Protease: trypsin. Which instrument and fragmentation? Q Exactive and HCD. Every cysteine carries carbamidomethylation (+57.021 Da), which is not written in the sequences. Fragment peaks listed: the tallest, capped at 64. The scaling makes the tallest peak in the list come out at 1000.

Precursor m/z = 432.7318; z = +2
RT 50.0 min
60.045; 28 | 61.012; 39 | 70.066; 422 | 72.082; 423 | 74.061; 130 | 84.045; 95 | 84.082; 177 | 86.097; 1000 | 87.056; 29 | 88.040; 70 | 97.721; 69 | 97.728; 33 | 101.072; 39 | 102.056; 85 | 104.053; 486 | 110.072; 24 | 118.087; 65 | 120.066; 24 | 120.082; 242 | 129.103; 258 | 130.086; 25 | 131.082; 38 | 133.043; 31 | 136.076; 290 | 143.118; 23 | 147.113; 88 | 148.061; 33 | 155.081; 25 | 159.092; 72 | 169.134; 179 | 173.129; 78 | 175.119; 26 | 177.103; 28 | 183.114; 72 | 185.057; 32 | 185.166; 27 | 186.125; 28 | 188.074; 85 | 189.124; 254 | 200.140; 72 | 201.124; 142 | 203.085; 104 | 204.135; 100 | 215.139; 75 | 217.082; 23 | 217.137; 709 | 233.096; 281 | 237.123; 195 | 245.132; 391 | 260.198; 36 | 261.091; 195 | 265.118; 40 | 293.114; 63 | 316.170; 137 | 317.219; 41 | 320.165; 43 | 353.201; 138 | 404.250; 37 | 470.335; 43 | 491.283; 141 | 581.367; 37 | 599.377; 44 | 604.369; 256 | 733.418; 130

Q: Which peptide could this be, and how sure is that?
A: MELSSLGK (prob. 99%)

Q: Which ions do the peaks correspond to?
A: 60.05: Imm-S; 84.05: Imm-E-H2O; 84.08: Imm-K-NH3; 86.10: Imm-L/I; 102.06: Imm-E; 104.05: Imm-M; 129.10: y1-H2O; 130.09: y1-NH3; 147.11: y1; 186.13: y2-H2O; 204.14: y2; 233.10: a2; 261.09: b2; 317.22: y3; 404.25: y4; 491.28: y5; 604.37: y6; 733.42: y7

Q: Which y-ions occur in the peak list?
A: y1, y2, y3, y4, y5, y6 and y7.